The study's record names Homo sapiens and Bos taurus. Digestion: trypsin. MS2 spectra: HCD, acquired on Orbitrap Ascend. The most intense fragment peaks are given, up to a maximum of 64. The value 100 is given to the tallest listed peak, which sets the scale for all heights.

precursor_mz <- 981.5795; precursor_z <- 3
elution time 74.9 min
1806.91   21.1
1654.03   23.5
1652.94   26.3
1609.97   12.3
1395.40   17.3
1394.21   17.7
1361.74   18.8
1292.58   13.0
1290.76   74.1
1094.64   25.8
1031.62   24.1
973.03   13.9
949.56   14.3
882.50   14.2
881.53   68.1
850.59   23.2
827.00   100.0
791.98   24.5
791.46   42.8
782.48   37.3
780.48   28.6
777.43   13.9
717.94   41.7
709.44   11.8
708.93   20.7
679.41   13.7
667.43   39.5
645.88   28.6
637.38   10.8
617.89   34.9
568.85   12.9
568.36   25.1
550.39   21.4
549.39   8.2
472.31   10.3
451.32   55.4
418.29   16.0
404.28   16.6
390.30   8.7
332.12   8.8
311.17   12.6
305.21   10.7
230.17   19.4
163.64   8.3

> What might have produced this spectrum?
(tmtpro)-LK(tmtpro)PGMVVTFAPVNVTTEVK(tmtpro)
Confidence: firm, 99%

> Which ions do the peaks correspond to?
intact tag = 305.21 | int(PVN) = 311.17 | a1 = 390.30 | b1 = 418.29 | y1 = 451.32 | y2 = 550.39 | b5++ = 568.36 | b6++ = 617.89 | y9-NH3++ = 637.38 | y9++ = 645.88 | b7++ = 667.43 | y3 = 679.41 | b8-NH3++ = 709.44 | b8++ = 717.94 | y4 = 780.48 | b9-H2O++ = 782.48 | b10++ = 827.00 | b2 = 850.59 | y5 = 881.53 | b14++ = 1031.62 | y7 = 1094.64 | y9 = 1290.76

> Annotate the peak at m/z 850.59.
Ion b2 is the peak at m/z 850.59: the first 2 residues (LK), charge 1+.